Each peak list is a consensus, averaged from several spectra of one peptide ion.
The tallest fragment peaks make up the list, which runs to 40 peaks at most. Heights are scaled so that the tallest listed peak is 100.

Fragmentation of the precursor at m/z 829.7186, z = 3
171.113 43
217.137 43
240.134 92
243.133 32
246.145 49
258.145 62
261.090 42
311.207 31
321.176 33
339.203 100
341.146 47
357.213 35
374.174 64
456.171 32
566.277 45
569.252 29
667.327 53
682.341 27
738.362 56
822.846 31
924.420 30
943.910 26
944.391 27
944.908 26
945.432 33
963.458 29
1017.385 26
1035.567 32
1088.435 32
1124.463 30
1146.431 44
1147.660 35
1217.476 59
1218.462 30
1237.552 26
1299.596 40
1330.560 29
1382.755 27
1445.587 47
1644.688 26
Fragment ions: [(321.176, "y(3) +SSK"), (566.277, "y(6) +SSA"), (667.327, "y(7) +T"), (738.362, "y(8) +A"), (1146.431, "y(9) +C[Glutathione]"), (1217.476, "y(10) +A"), (1330.560, "y(11) +L"), (1445.587, "y(12) +D"), (1644.688, "y(14) +AQ"), (822.846, "y(14)(2+)"), (943.910, "y(16)(2+) +LE"), (171.113, "b(2) +GL"), (258.145, "b(3) +S"), (357.213, "b(4) +V"), (339.203, "b(4)-H2O"), (243.133, "internal LE"), (374.174, "internal MLE"), (1218.462, "y(10) 13C")]
Hits:
  GLSVLMLEAQDLAC[Glutathione]ATSSASSK | almost certain
Monoisotopic mass: 2486.1339 Da
Cleavages seen: 13 of 21
Species: Escherichia coli
Order not fixed by the main ion series: G1-L2, L5-M6, L7-E8, A9-Q10, S17-A19, S20-K22

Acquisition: Organism of origin: Escherichia coli. Method used for fragmentation: HCD.